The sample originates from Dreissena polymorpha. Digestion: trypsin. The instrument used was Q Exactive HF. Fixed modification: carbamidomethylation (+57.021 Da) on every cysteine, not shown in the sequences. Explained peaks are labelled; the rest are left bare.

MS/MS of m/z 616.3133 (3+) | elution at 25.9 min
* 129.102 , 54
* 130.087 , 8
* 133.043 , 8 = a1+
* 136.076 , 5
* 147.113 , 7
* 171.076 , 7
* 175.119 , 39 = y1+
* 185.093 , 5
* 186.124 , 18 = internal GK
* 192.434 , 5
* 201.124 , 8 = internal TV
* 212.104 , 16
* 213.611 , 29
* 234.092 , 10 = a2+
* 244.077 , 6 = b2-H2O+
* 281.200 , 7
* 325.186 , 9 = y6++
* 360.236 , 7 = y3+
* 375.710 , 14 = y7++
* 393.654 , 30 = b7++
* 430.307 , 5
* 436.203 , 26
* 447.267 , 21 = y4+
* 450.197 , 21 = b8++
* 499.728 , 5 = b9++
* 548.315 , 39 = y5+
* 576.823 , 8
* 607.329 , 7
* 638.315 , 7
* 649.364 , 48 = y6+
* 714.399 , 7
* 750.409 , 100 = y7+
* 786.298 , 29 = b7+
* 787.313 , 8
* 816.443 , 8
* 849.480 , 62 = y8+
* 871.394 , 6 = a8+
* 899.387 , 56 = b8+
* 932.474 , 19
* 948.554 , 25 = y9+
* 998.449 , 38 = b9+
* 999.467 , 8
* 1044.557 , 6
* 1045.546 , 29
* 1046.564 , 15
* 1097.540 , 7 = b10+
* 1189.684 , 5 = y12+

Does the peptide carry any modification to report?
No, there is none to report.

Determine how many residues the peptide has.
A total of 17 residues.

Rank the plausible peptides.
CTVCHAGIVVTTTSGKR - secure

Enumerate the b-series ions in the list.
b7, b8, b9 and b10.